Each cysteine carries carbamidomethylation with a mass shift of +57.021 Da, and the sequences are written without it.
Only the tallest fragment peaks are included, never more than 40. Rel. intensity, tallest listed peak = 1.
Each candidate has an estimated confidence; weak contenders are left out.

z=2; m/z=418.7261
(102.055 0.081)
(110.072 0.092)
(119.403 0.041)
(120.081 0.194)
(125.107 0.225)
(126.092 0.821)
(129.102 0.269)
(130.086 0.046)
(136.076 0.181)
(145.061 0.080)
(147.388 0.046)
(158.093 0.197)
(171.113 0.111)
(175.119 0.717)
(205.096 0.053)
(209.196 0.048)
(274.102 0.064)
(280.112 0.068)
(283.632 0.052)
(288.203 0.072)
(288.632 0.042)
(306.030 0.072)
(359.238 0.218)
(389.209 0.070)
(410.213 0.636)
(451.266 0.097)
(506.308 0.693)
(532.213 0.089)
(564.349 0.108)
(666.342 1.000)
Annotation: y1+ +R 175.119 | y2+ +L 288.203 | y5+ +ACF 666.342 | b2+ +IG 171.113 | y1-NH3+ 158.093 | precursor-NH3++ 410.213 | immonium F 120.081
Top hit: IGACFLR (60%)

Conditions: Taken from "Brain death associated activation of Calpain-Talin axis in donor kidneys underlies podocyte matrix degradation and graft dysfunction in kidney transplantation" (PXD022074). The specimen is from Homo sapiens. The sample: run type: fraction series; material: kidney cortex biopsy, pooled; fraction: gel slice 11. enzyme=trypsin. Spectra from Q Exactive HF.